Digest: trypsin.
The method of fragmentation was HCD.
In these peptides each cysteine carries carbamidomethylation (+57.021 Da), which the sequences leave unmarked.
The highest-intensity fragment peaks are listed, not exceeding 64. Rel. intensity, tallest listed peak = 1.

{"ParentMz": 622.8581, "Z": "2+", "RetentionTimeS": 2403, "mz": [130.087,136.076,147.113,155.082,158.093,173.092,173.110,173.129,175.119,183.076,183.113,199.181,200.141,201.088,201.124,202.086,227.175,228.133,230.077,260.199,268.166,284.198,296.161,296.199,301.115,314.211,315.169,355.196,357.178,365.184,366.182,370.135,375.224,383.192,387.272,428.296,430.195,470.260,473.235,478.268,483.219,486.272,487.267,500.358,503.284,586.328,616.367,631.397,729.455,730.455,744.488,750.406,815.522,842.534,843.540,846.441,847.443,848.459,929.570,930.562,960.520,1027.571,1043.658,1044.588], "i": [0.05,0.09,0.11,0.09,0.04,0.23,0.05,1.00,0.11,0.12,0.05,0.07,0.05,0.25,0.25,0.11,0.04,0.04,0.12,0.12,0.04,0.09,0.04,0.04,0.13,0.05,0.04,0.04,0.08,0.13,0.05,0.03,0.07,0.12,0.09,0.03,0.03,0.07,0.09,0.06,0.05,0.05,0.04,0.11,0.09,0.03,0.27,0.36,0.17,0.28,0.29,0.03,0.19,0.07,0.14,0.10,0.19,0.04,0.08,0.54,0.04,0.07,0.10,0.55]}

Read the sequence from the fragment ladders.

For precursor m/z 622.8581 and charge 2+: neutral mass 1243.702 Da.

In the y series, reading runs from the C-terminus and begins at water plus a proton (19.018):
y1 175.119: +156.101 = R
y3 387.272: +212.153 = a gap, perhaps L/I + V
y4 500.358: +113.086 = L/I
y5 631.397: +131.039 = M
y6 744.488: +113.091 = L/I
y7 815.522: +71.034 = A
y9 1044.588: +229.066 = a gap, perhaps D + N
Going from the last y ion to the whole peptide (MH+): 200.12 = a gap, perhaps L/I + S, or T + V

b ions: N-terminus first, starting mass one proton (1.007):
b2 201.124: +200.117 = a gap, perhaps L/I + S, or T + V
b3 315.169: +114.045 = N
b4 430.195: +115.026 = D

Reading, N- to C-terminus: [gap 200.117]NDALML[gap 212.153]R (unresolved stretches are given as masses). L stands for leucine or isoleucine, which have the same mass.

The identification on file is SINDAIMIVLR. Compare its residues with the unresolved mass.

- SI: calculated 200.116, observed 200.117
- VL: calculated 212.152, observed 212.153
Whole peptide: calculated 1243.696 Da, measured 1243.702.

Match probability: 0.99
Marked peaks: y_1-NH3 at 158.093, a_2 at 173.129, y_1 at 175.119, b_2-H2O at 183.113, internal IN-CO at 200.141, b_2 at 201.124, internal IN at 228.133, internal ND at 230.077, internal NDA at 301.115, b_3 at 315.169, y_3 at 387.272, b_4 at 430.195, b_5-H2O at 483.219, y_4 at 500.358, y_5 at 631.397, y_6 at 744.488, y_7 at 815.522, y_9-NH3 at 1027.571, y_9 at 1044.588
Apparently also in the isolation window: EALSLILQDLK/2 at m/z 621.87, with y_1 at 147.113, b_2 at 201.088, y_2 at 260.199, y_3 at 375.224, y_4 at 503.284, y_5 at 616.367, y_6 at 729.455, y_7 at 842.534, y_8 at 929.570